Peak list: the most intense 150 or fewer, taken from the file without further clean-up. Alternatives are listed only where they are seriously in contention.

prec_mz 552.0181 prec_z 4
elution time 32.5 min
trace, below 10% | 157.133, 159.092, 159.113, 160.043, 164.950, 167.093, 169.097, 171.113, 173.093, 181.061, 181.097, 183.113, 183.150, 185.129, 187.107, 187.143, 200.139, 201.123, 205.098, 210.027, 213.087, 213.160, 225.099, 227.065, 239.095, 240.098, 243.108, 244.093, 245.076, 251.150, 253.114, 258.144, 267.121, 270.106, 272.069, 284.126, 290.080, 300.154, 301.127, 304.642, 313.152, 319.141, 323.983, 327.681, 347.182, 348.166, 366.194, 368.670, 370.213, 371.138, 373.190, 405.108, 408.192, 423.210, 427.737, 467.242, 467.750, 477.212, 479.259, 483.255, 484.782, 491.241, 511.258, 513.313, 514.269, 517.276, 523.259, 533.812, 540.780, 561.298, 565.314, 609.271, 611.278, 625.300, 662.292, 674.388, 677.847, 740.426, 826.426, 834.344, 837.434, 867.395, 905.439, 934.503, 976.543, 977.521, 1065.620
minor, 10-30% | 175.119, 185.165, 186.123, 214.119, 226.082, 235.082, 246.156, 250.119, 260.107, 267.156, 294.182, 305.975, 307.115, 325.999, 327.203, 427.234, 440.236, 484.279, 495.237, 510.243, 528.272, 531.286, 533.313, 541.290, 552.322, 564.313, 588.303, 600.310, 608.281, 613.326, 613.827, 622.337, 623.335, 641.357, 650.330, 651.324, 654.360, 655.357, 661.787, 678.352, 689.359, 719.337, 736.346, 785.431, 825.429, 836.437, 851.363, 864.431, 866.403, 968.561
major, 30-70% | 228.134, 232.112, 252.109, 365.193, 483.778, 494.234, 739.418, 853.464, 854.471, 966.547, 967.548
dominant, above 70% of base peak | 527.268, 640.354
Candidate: NHIENQDEC[Carbamidomethyl]VLNVISH[Carbamidomethyl]AR [90%]
Chemical formula: C90H145N31O32S; Precursor mass error: +1.8 ppm; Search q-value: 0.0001; From protein: Large ribosomal subunit protein mL37 (MRPL37, Q9BZE1); Residues: 145-162; Stretches of unproven order: N1-H2
What each peak is:
175.119 → y1
183.113 → internal-IS-H2O
185.165 → internal-VL-CO
200.139 → internal-LN-CO
201.123 → internal-IS
213.160 → internal-VL
214.119 → y5(3+)
226.082 → internal-EN-H2O
227.065 → internal-DE-H2O
228.134 → internal-LN
232.112 → internal-C[Carbamidomethyl]V-CO
235.082 → b2-NH3
243.108 → internal-NQ
244.093 → internal-EN
245.076 → internal-DE
246.156 → y2
251.150 → internal-HI
252.109 → b2
253.114 → b2+i
260.107 → internal-C[Carbamidomethyl]V
272.069 → internal-EC[Carbamidomethyl]-H2O
290.080 → internal-EC[Carbamidomethyl]
304.642 → b5(2+)
327.203 → internal-VLN
347.182 → b3-H2O
348.166 → b3-NH3
365.193 → b3
366.194 → b3+i
368.670 → b6(2+)
370.213 → y6(2+)
373.190 → internal-C[Carbamidomethyl]VL
405.108 → internal-DEC[Carbamidomethyl]
423.210 → y3-NH3
427.234 → y7(2+)
427.737 → y7(2+)+i
440.236 → y3
477.212 → b4-NH3
483.778 → y8(2+)
484.279 → y8(2+)+i
484.782 → y8(2+)+2i
494.234 → b4
495.237 → b4+i
510.243 → y4-NH3
527.268 → y4
528.272 → y4+i
533.313 → y9(2+)
533.812 → y9(2+)+i
608.281 → b5
613.326 → y10(2+)
613.827 → y10(2+)+i
622.337 → y5-H2O
640.354 → y5
641.357 → y5+i
677.847 → y11(2+)
736.346 → b6
739.418 → y6
740.426 → y6+i
834.344 → b7-NH3
836.437 → y7-NH3
837.434 → y7-NH3+i
851.363 → b7
853.464 → y7
854.471 → y7+i
966.547 → y8
967.548 → y8+i
1065.620 → y9

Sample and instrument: Organism of origin: Homo sapiens. Conditions of this sample: strain: HEK293T; material: cells; treatment: paclitaxel (mitotic arrest); time: mitosis; medium: DMEM with 10% fetal bovine serum; extract: anti-FLAG immunoprecipitation, in-gel digest. The protein sample was treated with trypsin for digestion. Mass spectrometer: Q Exactive HF. Fragmentation method: HCD.